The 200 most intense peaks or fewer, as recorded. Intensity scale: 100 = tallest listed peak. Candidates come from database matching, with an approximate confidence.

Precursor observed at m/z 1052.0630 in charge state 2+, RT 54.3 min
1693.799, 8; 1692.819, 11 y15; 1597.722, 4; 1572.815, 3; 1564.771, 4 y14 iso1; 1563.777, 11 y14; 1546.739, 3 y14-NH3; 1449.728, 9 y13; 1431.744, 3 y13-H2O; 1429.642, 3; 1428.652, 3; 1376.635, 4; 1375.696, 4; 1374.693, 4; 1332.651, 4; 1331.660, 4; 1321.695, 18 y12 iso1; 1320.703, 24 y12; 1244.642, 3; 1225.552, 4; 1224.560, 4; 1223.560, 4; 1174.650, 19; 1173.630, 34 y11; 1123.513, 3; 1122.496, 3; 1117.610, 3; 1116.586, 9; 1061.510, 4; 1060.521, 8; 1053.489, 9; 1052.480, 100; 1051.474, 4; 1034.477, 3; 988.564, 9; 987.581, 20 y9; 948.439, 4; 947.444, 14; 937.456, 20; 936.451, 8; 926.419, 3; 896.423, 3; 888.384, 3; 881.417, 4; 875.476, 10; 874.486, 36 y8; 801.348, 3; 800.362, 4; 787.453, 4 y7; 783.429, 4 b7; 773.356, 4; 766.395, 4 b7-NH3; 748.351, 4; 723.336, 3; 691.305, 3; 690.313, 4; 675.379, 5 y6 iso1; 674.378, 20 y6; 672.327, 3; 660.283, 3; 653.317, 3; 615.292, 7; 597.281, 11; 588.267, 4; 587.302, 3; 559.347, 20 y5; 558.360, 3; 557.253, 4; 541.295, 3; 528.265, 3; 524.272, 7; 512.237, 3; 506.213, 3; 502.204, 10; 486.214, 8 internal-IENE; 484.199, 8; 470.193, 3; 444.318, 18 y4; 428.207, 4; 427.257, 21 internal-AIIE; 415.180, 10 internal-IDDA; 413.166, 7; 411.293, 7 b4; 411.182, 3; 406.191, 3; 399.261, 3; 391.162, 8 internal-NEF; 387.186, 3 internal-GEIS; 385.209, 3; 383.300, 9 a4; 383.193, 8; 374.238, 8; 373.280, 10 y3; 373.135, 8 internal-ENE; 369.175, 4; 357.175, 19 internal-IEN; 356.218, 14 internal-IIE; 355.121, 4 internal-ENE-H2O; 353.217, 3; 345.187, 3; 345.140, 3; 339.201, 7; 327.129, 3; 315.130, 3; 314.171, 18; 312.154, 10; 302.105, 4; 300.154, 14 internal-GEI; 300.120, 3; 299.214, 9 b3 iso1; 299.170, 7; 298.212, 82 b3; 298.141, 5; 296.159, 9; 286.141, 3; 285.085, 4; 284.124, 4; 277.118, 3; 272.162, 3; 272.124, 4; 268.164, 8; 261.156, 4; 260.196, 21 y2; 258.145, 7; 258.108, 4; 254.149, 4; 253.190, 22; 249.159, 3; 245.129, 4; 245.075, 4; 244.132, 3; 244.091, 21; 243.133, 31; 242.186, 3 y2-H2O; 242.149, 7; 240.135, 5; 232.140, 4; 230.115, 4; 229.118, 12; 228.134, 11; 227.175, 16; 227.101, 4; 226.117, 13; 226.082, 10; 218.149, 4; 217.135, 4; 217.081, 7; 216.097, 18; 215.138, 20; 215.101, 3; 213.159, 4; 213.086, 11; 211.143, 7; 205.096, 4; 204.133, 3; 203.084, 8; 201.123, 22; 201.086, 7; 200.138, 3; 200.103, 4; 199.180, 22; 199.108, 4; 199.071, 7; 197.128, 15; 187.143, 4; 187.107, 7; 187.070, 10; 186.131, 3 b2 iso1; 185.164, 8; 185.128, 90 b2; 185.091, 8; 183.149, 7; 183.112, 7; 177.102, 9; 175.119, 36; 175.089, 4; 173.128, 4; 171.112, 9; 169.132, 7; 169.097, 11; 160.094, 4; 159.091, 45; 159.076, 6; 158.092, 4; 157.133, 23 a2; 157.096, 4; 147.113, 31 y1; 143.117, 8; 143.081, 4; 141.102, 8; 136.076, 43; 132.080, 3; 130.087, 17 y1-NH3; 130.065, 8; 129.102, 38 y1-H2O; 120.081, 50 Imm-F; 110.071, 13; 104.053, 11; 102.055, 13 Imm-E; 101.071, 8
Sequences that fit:
  IAIIENEFGEISIDDALLK, near certain
Molecular formula: C95H155N21O32 | Calculated monoisotopic mass: 2102.1147 Da | Share of listed intensity explained: 38% | Backbone bonds with an ion: 16 of 18 | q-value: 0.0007 | Observed mass: 2102.111 Da | Order taken from the database: I1-A2, G9-E10

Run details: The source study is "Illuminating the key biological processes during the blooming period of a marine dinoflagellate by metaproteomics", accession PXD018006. The sample comes from Prorocentrum donghaiense. Experimental condition: material: cells (field phytoplankton); setting: coastal sea, dinoflagellate bloom area; extract: tryptic peptides, high-pH reversed-phase fraction. Peptides were generated by digestion with trypsin. MS/MS on Q Exactive HF, fragmentation by HCD.